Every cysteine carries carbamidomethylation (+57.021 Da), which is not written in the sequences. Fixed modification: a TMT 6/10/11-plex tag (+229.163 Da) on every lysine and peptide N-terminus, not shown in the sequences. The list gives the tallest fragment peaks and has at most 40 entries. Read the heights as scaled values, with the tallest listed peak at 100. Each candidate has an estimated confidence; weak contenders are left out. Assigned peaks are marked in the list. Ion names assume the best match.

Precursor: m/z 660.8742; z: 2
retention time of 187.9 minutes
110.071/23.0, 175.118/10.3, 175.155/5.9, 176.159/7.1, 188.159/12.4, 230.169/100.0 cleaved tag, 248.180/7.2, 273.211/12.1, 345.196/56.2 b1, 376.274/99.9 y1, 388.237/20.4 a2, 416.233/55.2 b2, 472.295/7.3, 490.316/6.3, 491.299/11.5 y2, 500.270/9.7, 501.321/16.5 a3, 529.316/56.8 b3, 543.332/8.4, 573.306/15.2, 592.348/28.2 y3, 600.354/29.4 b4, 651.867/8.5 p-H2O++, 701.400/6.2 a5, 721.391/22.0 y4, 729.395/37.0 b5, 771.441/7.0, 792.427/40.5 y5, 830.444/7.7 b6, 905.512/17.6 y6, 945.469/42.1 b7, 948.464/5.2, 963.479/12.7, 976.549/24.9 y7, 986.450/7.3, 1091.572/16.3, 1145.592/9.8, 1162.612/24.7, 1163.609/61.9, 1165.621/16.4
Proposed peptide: DALAETDK
Est. probability: 99%
PTMs: only the fixed ones | Monoisotopic mass: 1319.7338 Da | Precursor neutral mass: 1319.734 Da

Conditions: Taxonomy: Chlamydomonas reinhardtii. The study asks how the kinase CDKL5 (LF5) is activated by LF2 and how its loss changes cilia in Chlamydomonas. Purified flagella from wild type and lf5 mutant cells, along with CDKL5 mutant and rescued strains, were compared by TMT-labelled proteomics and phosphoproteomics. Each run holds a TMT mix of several strains. Proteins were digested with trypsin. Fragmentation was done with HCD.